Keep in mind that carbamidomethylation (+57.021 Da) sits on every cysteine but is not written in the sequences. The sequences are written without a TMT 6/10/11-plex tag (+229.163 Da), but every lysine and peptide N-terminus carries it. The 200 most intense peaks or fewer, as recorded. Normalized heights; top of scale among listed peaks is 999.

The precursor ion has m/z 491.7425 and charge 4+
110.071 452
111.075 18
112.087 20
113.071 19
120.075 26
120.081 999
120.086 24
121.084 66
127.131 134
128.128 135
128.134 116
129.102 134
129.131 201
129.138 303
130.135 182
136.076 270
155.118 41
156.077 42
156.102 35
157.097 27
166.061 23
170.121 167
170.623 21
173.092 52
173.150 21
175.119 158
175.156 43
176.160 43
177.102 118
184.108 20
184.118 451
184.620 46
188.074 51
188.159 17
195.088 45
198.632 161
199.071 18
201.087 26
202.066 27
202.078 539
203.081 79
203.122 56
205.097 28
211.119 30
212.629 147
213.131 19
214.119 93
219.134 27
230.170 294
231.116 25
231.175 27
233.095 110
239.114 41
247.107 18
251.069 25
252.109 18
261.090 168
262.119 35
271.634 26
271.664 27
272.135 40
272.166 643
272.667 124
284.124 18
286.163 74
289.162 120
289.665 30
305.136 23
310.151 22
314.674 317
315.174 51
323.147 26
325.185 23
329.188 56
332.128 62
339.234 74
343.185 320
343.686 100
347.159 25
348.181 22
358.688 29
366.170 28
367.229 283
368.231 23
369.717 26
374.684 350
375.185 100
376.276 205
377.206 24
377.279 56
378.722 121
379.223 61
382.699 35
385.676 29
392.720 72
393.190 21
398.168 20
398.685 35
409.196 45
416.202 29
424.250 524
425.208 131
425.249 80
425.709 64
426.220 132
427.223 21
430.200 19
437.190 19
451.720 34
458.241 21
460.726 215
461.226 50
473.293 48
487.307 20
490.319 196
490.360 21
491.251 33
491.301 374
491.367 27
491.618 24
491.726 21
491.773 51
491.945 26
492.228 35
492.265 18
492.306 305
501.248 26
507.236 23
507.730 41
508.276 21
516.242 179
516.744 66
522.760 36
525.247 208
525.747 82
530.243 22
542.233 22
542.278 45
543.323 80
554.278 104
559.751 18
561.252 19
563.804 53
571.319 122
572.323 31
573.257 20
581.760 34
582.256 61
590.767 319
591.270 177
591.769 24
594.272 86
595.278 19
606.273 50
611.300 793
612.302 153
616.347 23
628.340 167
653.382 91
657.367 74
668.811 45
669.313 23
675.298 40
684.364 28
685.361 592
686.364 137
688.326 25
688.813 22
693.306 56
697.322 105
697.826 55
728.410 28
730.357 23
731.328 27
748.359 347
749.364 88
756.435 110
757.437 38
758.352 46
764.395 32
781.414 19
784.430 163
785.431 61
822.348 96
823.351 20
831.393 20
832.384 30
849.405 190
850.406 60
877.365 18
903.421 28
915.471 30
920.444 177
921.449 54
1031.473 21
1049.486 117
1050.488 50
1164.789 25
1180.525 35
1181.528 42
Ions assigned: y1 +R = 175.119 | y2 +N = 289.162 | y3 +H = 426.220 | y4 +Q = 554.278 | y5 +G = 611.300 | y6 +H = 748.359 | y6^2 = 374.684 | y7 +T = 849.405 | y7^2 = 425.208 | y8 +A = 920.444 | y8^2 = 460.726 | y9 +Q[Deamidated] = 1049.486 | y9^2 = 525.247 | y10 +M = 1180.525 | y10^2 = 590.767 | y12^2 +GV = 668.811 | y13^2 +G = 697.322 | b1 +H = 367.229 | b1^2 = 184.118 | b2 +G = 424.250 | b2^2 = 212.629 | b3 +F = 571.319 | b3^2 = 286.163 | b4 +G = 628.340 | b4^2 = 314.674 | b5 +G = 685.361 | b5^2 = 343.185 | b6 +V = 784.430 | b6^2 = 392.720 | b7 +M = 915.471 | b7^2 = 458.241 | b8^2 +Q[Deamidated] = 522.760 | y2-NH3 = 272.135 | y3-NH3 = 409.196 | y5-NH3 = 594.272 | y6-NH3 = 731.328 | y6-NH3^2 = 366.170 | y7-H2O = 831.393 | y7-NH3 = 832.384 | y7-H2O^2 = 416.202 | y8-NH3 = 903.421 | y8-H2O^2 = 451.720 | y9-H2O = 1031.473 | y9-H2O^2 = 516.242 | y10-H2O^2 = 581.760 | y10-NH3^2 = 582.256 | y13-NH3^2 = 688.813 | a1 = 339.234 | a3 = 543.323 | a5 = 657.367 | a6 = 756.435 | int GV-CO = 129.102 | int GV = 157.097 | int AT = 173.092 | int GF-CO = 177.102 | int HG = 195.088 | int Q[Deamidated]A = 201.087 | int VM-CO = 203.122 | int GF = 205.097 | int TH-CO = 211.119 | int GGV = 214.119 | int VM = 231.116 | int MQ[Deamidated]-CO = 233.095 | int TH = 239.114 | int HN = 252.109 | int MQ[Deamidated] = 261.090 | int GFG = 262.119 | int ATH = 310.151 | int HGQ = 323.147 | int MQ[Deamidated]A = 332.128 | int GQHN = 437.190 | H immonium = 110.071 | R-NH3 immonium = 112.087 | F immonium = 120.081 | intact tag = 230.170 | reporter ion = 127.131 | reporter ion = 128.128 | reporter ion = 128.134 | reporter ion = 129.131 | reporter ion = 129.138 | reporter ion = 130.135 | H immonium isotope = 111.075 | F immonium isotope = 121.084 | b1^2 isotope = 184.620 | b2^2 isotope = 213.131 | intact tag isotope = 231.175 | b4^2 isotope = 315.174 | b5^2 isotope = 343.686 | b1 isotope = 368.231 | y6^2 isotope = 375.185 | y7^2 isotope = 425.709 | y3 isotope = 427.223 | y8^2 isotope = 461.226 | y9-H2O^2 isotope = 516.744 | y9^2 isotope = 525.747 | b3 isotope = 572.323 | y10^2 isotope = 591.270 | y10^2 2nd isotope = 591.769 | y5-NH3 isotope = 595.278 | y5 isotope = 612.302 | y12^2 isotope = 669.313 | b5 isotope = 686.364 | y13^2 isotope = 697.826 | y6 isotope = 749.364 | a6 isotope = 757.437 | b6 isotope = 785.431 | y7 isotope = 850.406 | y8 isotope = 921.449 | y9 isotope = 1050.488 | y10 isotope = 1181.528
Peptide: HGFGGVMQ[Deamidated]ATHGQHNR, probability 99%
Mods: deamidation on Q8
Calculated monoisotopic mass: 1962.9434 Da
Precursor mass error: -1.3 ppm
Share of listed intensity explained: 71%
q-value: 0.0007
Neutral mass: 1962.941 Da

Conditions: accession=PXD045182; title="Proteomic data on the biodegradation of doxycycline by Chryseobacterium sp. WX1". Sampled organism(s): Chryseobacterium sp. P567. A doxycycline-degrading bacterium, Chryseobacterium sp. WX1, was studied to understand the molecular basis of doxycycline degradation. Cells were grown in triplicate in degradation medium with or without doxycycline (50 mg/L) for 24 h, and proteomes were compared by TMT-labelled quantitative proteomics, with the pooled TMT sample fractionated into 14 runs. Proteins were proteolysed with trypsin. Instrument: Orbitrap Exploris 480 (fragmentation by HCD).